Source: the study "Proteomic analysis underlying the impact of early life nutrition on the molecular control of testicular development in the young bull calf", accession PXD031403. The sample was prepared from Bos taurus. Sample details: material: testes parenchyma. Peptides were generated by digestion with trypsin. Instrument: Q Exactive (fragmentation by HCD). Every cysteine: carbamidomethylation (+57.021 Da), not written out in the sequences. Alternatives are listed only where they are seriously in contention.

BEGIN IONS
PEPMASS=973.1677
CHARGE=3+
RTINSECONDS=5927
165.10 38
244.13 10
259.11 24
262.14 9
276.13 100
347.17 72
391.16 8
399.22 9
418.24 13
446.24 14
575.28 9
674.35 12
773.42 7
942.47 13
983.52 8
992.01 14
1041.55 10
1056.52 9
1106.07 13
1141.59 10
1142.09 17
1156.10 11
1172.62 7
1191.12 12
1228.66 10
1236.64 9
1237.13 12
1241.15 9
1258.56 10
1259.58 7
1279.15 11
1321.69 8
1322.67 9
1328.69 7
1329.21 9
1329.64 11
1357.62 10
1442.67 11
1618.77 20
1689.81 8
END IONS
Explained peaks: 262.14 = y3 +VGS | 1618.77 = y15 | 1689.81 = y16 +A | 1236.64 = y23++ | 1321.69 = y25++ +AV | 276.13 = b2 +FQ | 347.17 = b3 +A | 446.24 = b4 +V | 575.28 = b5 +E | 674.35 = b6 +V | 773.42 = b7 +V | 1279.15 = b23++ | 1328.69 = b24++ +V | 244.13 = y3-H2O | 259.11 = b2-NH3 | 1041.55 = b19-NH3++ | 418.24 = a4 | 399.22 = int(AVEV)
Ranking:
#1 FQAVEVVLTQLAPHTPHETWSGQVVGS [0.90]
Mods: none
Elemental formula: C132H201N35O40
Calculated monoisotopic mass: 2916.4770 Da
Error: +1.5 ppm
Explained intensity: 58%
From protein: Cold shock domain containing C2 (CSDC2, A0AAA9TZN6)
Position in protein: 222-248
Taxon: Bos taurus
Stretches of unproven order: F1-Q2, L8-L11, P13-Q23, V25-S27